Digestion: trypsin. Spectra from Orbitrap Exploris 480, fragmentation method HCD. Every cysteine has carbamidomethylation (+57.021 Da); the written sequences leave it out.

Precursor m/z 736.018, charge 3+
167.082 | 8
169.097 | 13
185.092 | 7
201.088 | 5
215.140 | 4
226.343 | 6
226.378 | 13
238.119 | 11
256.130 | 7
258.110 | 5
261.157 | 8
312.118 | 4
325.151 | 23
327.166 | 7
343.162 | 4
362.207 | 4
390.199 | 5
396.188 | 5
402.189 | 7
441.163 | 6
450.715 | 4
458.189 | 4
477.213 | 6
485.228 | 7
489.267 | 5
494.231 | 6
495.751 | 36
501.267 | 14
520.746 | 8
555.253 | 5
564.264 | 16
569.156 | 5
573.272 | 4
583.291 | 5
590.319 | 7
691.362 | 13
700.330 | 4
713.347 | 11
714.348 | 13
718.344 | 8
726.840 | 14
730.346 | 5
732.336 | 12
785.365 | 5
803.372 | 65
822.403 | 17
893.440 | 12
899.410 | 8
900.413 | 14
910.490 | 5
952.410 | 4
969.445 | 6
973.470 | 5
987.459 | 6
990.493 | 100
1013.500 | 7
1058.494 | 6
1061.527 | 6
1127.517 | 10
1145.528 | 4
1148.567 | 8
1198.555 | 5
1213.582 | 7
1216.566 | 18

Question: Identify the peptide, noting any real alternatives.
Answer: KSTCPSAAPSASAPAMTTVENK, probability 0.90

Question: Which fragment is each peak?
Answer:
- 167.082: int. PS-H2O
- 169.097: int. AP
- 185.092: int. PS
- 238.119: int. PSA-H2O
- 256.130: int. PSA
- 261.157: y2
- 325.151: int. VEN-H2O
- 327.166: int. PSAA
- 343.162: int. VEN
- 390.199: y3
- 402.189: b8(2+)
- 450.715: b9(2+)
- 477.213: b4
- 485.228: b10-H2O(2+)
- 489.267: y4
- 494.231: b10(2+)
- 495.751: y9(2+)
- 520.746: b11-H2O(2+)
- 564.264: b12-H2O(2+)
- 573.272: b12(2+)
- 590.319: y5
- 691.362: y6
- 730.346: precursor-NH3(3+)
- 732.336: b7
- 785.365: b8-H2O
- 803.372: b8
- 822.403: y7
- 893.440: y8
- 969.445: b10-H2O
- 987.459: b10
- 990.493: y9
- 1058.494: b11
- 1061.527: y10
- 1127.517: b12-H2O
- 1145.528: b12
- 1148.567: y11
- 1198.555: b13-H2O
- 1216.566: b13
Likely interfering peptide: QEAELGEPDPEQK [z=2] - b2 258.110, b4 458.189, y4 501.267, y6 713.347, y8 899.410